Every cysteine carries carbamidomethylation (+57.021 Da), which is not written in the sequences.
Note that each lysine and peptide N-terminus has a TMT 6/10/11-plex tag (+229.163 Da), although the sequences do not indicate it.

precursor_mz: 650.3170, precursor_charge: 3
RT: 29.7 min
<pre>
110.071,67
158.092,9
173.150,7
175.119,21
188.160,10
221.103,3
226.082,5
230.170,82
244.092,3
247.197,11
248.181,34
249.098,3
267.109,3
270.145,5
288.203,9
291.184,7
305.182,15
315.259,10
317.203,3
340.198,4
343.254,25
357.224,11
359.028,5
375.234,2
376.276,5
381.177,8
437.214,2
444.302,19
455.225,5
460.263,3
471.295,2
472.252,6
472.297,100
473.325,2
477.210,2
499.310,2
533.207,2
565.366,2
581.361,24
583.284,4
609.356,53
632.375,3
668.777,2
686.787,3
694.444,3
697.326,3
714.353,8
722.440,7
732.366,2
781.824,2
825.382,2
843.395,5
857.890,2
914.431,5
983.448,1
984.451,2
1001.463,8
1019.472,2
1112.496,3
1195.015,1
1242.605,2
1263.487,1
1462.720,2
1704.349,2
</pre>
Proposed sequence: LEHLQSAENQDS[+79.9663]LR [0.80]; else LEHLQS[+79.9663]AENQDSLR [0.20]
These differ only in where the modification sits.
Species: Homo sapiens
Precursor neutral mass: 1947.929 Da
Ions assigned (first sequence): immonium H 110.071 | y1-NH3 158.092 | y1 175.119 | EN-H2O internal 226.082 | cleaved tag 230.170 | EN internal 244.092 | EH-H2O internal 249.098 | EH internal 267.109 | y2 288.203 | b3^2 305.182 | a1 315.259 | b1 343.254 | y3-H3PO4 357.224 | a2 444.302 | b6-H2O^2 460.263 | y4-H3PO4 472.252 | b2 472.297 | a3 581.361 | b3 609.356 | a4 694.444 | y6-H3PO4 714.353 | b4 722.440 | y7-H3PO4 843.395 | y8-H3PO4 914.431 | y9-H3PO4 1001.463 | y11-H3PO4 1242.605

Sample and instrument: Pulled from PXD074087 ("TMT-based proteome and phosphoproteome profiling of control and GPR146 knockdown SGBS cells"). Sample species: Homo sapiens. Experimental condition: strain: SGBS; material: preadipocyte cells; extract: TiO2-enriched phosphopeptides; multiplexed conditions: control and GPR146 knockdown, 3 replicates each. Protease used: trypsin. The peptide ions were fragmented by HCD; the mass spectrometer was Orbitrap Fusion Lumos.